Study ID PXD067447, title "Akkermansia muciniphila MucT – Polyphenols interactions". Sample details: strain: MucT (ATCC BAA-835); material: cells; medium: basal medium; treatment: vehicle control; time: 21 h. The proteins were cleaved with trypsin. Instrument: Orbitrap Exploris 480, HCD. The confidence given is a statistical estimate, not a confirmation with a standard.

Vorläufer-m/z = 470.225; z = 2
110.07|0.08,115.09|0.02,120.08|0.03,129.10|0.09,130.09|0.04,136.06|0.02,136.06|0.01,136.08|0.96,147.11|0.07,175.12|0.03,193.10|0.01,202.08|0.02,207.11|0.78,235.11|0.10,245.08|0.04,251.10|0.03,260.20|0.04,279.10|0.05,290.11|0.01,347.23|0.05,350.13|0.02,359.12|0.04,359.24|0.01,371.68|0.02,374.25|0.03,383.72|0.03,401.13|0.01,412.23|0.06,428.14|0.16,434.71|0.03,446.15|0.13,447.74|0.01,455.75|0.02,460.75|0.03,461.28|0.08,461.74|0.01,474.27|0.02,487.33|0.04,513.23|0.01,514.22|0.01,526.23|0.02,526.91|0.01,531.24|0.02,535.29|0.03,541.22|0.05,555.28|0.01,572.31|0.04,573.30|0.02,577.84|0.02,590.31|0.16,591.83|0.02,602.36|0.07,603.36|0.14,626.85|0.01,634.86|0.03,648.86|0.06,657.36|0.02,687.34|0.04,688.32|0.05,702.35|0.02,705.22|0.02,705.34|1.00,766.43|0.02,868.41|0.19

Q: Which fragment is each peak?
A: 147.11 (y1+ +K); 260.20 (y2+ +I); 347.23 (y3+ +S); 461.28 (y4+ +N); 590.31 (y5+ +E); 705.34 (y6+ +D); 868.41 (y7+ +Y); 434.71 (y7++); 235.11 (b2+ +AY); 350.13 (b3+ +D); 129.10 (y1-H2O+); 130.09 (y1-NH3+); 572.31 (y5-H2O+); 687.34 (y6-H2O+); 688.32 (y6-NH3+); 207.11 (a2+); 202.08 (int(NS)); 245.08 (int(DE)); 251.10 (int(YD-CO)); 279.10 (int(YD)); 359.12 (int(DEN)); 446.15 (int(DENS)); 136.08 (imm(Y))

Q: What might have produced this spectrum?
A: {"AYDENSIK": "very strong, 99%"}

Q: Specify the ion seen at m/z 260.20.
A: The ion observed at m/z 260.20 is y2+. It represents the last 2 residues (IK), charge 1+.

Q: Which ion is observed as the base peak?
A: It is y6+ at m/z 705.34: the last 6 residues (DENSIK), charge 1+.

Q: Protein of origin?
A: DNA topoisomerase (ATP-hydrolyzing) (Amuc_1194, B2URD4), residues 2 to 9.